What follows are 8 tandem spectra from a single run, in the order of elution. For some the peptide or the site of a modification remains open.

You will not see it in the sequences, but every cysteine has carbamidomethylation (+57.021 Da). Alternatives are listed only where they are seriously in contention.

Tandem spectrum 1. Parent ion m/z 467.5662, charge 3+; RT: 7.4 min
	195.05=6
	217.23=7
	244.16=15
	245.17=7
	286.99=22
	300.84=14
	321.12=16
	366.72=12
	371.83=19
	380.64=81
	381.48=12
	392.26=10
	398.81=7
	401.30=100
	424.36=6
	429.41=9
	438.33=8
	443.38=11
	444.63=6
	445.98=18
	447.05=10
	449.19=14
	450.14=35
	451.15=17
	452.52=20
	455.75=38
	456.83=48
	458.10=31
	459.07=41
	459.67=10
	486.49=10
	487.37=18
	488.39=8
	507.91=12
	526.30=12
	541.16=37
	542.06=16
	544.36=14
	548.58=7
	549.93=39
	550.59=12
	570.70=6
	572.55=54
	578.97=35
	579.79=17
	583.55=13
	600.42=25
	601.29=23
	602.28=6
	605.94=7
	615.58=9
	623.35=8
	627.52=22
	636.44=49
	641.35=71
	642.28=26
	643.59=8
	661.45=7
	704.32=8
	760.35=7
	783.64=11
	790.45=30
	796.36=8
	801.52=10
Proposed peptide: KAGTEICN[+0.9840]GGPAPK (confidence 0.98)
Monoisotopic mass: 1399.6766 Da
Bonds covered: 5 of 13
Source protein: Phosphodiesterase (Pde6b, A6KPF9)
Order not fixed by the main ion series: K1-E5, G9-A12, P13-K14
Annotation: {"244.16": "y2", "300.84": "b6++", "321.12": "y7++", "380.64": "b7++", "401.30": "y8++", "429.41": "b8-H2O++", "438.33": "b8++", "458.10": "y9++", "486.49": "b10-H2O++", "487.37": "b5", "526.30": "y6", "600.42": "b6", "641.35": "y7", "642.28": "y7 M+1", "760.35": "b7", "801.52": "y8"}

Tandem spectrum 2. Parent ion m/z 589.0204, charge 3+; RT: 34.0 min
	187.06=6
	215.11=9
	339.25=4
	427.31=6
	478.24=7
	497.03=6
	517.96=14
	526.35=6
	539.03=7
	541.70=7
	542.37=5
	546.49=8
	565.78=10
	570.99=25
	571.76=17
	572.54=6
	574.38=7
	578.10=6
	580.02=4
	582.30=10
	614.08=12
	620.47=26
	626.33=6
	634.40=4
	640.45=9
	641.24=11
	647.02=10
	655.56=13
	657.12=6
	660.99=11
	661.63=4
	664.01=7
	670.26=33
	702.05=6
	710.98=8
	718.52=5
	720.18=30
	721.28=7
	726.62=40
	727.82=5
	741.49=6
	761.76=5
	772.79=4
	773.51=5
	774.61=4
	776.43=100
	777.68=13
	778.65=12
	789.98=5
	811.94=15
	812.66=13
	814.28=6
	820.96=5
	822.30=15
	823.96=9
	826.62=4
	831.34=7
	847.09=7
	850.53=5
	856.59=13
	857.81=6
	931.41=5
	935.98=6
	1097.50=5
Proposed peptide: TLVLVPLLANNR[+0.9840]ERR (confidence 0.15); TLVLVPLLANN[+0.9840]RERR (confidence 0.10); TLVLVPLLANNRER[+0.9840]R (confidence 0.10)
Positional isomers that this scan does not fully resolve.
Annotation for the first candidate: {"187.06": "a2", "215.11": "b2", "427.31": "b4", "517.96": "b10++ or y13+++", "526.35": "b5", "565.78": "b11-H2O++", "620.47": "y10++", "660.99": "y11-H2O++", "670.26": "y11++", "726.62": "y12++", "776.43": "y13++", "823.96": "y14-NH3++ or y14-H2O++"}

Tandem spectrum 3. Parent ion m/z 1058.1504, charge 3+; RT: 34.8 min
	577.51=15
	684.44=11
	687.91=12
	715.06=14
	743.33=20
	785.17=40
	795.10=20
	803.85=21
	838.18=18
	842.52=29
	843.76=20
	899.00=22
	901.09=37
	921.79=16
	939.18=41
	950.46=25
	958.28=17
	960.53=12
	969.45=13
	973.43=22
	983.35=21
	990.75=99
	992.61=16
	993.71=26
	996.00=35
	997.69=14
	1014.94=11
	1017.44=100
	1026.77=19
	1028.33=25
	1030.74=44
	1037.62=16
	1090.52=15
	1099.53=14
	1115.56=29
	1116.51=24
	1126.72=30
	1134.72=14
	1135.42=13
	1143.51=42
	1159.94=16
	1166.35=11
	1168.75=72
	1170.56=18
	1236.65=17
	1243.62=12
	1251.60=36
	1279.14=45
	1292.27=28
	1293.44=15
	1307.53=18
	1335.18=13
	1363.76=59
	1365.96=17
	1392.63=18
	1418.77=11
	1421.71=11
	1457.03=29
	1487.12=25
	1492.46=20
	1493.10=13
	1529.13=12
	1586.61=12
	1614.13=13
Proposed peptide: AEMN[+0.9840]GLAAQGKYEGSGDGGAAAQSLYVANHAY (confidence 0.55); AEMNGLAAQ[+0.9840]GKYEGSGDGGAAAQSLYVANHAY (confidence 0.25)
Positional isomers that this scan does not fully resolve.
Annotation for the first candidate: {"950.46": "y8", "1037.62": "y9", "1143.51": "y23++", "1168.75": "b25++", "1236.65": "y11", "1307.53": "y12", "1335.18": "y27++ or b28++", "1363.76": "y28++", "1392.63": "b29++", "1421.71": "b14", "1487.12": "y30++ or b31-H2O++"}

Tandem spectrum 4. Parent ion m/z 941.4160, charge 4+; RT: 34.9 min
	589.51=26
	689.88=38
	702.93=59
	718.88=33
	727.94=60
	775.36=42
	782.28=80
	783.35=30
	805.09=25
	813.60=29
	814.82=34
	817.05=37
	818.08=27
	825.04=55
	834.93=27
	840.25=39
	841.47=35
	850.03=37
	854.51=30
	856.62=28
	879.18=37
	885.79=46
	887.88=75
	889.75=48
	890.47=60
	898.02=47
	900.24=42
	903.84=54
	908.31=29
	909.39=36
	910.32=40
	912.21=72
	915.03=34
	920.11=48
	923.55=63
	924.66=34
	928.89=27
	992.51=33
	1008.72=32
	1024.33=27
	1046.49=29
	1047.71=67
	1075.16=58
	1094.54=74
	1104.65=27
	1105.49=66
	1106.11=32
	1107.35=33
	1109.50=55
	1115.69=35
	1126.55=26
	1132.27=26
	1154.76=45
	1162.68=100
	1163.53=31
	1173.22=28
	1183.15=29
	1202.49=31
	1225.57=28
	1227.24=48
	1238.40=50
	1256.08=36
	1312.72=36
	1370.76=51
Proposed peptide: ASAGHAVSITQDDGGADDWETDPDFVNDVSEKEQR selected as M+1 (confidence 0.25); ASAGHAVSITQDDGGADDWETDPDFVN[+0.9840]DVSEKEQR (confidence 0.20); ASAGHAVSITQDDGGADDWETDPDFVNDVSEKEQ[+0.9840]R (confidence 0.10)
Annotation for the first candidate: {"834.93": "b18++", "992.51": "b20++", "1047.71": "y17++", "1104.65": "y9", "1162.68": "y19++", "1312.72": "y23++"}

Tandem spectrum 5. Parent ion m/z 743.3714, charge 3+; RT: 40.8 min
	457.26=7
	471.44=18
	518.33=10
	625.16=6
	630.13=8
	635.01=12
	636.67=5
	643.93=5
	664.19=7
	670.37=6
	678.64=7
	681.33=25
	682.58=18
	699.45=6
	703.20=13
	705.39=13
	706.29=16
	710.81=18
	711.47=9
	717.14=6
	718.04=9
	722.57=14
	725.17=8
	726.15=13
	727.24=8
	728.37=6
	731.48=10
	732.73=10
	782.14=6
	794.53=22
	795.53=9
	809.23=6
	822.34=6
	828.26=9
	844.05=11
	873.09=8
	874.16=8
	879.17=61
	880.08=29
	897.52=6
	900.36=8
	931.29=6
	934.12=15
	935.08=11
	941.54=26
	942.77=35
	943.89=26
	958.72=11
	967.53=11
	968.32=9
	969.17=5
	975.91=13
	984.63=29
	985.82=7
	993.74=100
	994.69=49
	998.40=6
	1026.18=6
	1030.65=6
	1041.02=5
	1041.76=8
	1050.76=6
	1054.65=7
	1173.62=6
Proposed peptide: LKTQPTDEEMLFIYSHFK selected as M+1 (confidence 0.85)
Monoisotopic mass: 2226.1031 Da
Bonds covered: 12 of 17
Source protein: Acyl-CoA-binding protein (Dbi, P11030)
Order not fixed by the main ion series: L1-K2, P5-D7, E9-M10, S15-H16
Annotation: {"457.26": "b8++", "471.44": "b4 or y7++", "518.33": "y4", "635.01": "b11-H2O++", "643.93": "b11++", "681.33": "y5", "722.57": "y11++", "794.53": "y6", "795.53": "y6 M+1", "879.17": "y14++", "941.54": "y7", "942.77": "y15++", "958.72": "b16-H2O++", "967.53": "b16++", "993.74": "y16++", "1041.02": "b17++", "1054.65": "y8", "1173.62": "b10"}

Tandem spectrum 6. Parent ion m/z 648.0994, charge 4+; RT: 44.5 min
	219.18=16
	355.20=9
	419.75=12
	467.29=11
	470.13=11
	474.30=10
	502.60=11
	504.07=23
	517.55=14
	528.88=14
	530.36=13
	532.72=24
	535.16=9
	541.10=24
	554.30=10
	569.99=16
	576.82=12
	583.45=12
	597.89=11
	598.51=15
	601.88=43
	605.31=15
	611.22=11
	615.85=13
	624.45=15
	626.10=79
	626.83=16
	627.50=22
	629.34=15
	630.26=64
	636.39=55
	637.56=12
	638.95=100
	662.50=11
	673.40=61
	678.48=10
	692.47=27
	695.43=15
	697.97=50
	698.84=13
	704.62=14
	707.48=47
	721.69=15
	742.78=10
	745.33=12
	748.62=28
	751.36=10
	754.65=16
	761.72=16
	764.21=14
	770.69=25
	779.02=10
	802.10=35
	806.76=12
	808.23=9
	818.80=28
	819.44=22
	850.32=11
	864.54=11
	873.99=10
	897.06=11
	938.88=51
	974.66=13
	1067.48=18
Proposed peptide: QDLLTAAPAAEIAEGLN[+0.9840]LHTIRDR (confidence 0.65); QDLLTAAPAAEIAEGLNLHTIRDR selected as M+1 (confidence 0.10)
A deamidated peptide is hard to tell from a heavier isotope of the unmodified one.
Annotation for the first candidate: {"470.13": "b4", "554.30": "b5-NH3", "569.99": "y9++", "597.89": "b12++", "624.45": "b13-H2O++ or b6-H2O", "695.43": "b7-H2O", "697.97": "b14++", "707.48": "y20+++", "819.44": "y14++", "864.54": "b9-NH3", "897.06": "b18++", "938.88": "y17++", "974.66": "y18++"}

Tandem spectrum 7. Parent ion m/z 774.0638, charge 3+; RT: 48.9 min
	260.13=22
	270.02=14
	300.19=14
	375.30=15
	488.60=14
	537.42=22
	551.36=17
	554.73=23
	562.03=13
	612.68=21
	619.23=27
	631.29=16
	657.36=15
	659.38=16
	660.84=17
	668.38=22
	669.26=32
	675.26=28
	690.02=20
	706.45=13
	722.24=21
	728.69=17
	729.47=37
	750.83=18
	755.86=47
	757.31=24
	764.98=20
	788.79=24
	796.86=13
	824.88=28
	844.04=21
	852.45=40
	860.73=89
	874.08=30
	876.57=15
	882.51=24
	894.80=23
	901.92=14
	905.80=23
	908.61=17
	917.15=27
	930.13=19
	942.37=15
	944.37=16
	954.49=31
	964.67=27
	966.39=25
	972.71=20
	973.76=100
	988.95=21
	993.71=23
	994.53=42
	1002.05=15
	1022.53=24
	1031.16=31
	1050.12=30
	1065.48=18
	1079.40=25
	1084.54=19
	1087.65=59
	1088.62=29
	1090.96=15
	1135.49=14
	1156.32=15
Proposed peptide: N[+0.9840]GGHEADAQILELNQQLLDLK (confidence 0.90); NGGHEADAQ[+0.9840]ILELNQQLLDLK (confidence 0.05)
Positional isomers that this scan does not fully resolve.
Monoisotopic mass: 2319.1707 Da
Bonds covered: 9 of 20
Source protein: Microtubule-associated protein RP/EB family member 3 (Mapre3, Q5XIT1)
Order not fixed by the main ion series: N1-I10, L11-E12, N14-Q15
Annotation for the first candidate: {"260.13": "y2", "375.30": "y3", "675.26": "b13++", "729.47": "y6", "860.73": "b16++", "917.15": "b17++", "954.49": "y8-NH3", "964.67": "b18-H2O++", "973.76": "b18++", "994.53": "b10", "1031.16": "b19++", "1084.54": "y9", "1087.65": "b20++"}

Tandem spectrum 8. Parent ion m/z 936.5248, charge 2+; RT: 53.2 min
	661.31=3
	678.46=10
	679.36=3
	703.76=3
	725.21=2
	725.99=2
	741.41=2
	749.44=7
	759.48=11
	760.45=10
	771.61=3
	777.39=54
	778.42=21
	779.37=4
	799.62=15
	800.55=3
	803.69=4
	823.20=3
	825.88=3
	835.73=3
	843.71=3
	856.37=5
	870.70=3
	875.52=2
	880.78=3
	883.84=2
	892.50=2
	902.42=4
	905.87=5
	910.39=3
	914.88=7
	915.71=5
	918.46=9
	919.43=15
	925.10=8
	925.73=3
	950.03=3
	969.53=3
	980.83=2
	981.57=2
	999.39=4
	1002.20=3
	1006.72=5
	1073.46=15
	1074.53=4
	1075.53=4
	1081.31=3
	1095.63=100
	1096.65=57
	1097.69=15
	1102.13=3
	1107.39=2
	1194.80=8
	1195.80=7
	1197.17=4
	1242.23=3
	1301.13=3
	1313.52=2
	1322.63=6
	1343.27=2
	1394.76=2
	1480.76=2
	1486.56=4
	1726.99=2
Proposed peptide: PSFFAQVPQAPPVLVFK (confidence 0.90)
Monoisotopic mass: 1871.0345 Da
Bonds covered: 4 of 16
Source protein: Aspartate aminotransferase, cytoplasmic (Got1, P13221)
Order not fixed by the main ion series: P1-A5, P8-A10, P11-K17
Annotation: {"661.31": "b6-NH3", "678.46": "b6", "679.36": "b6 M+1", "749.44": "a7", "759.48": "b7-H2O", "777.39": "b7", "778.42": "b7 M+1", "799.62": "y7", "800.55": "y7 M+1", "856.37": "b8-H2O", "981.57": "y9-NH3", "1073.46": "b10", "1074.53": "b10 M+1", "1095.63": "y10", "1096.65": "y10 M+1", "1194.80": "y11", "1195.80": "y11 M+1", "1322.63": "y12"}

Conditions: The material is from Rattus norvegicus. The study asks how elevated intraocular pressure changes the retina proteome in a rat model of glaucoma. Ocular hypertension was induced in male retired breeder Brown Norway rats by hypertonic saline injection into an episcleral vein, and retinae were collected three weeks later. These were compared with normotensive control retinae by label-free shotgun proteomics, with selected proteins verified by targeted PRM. Sample conditions: strain: Brown Norway; material: retina; health: ocular hypertension; treatment: hypertonic saline episcleral vein injection; time: 3 weeks after ocular hypertension. Enzyme used for proteolysis: trypsin. Data were collected on LTQ Orbitrap Velos. Fragment masses are of low resolution, good to about 0.5 m/z.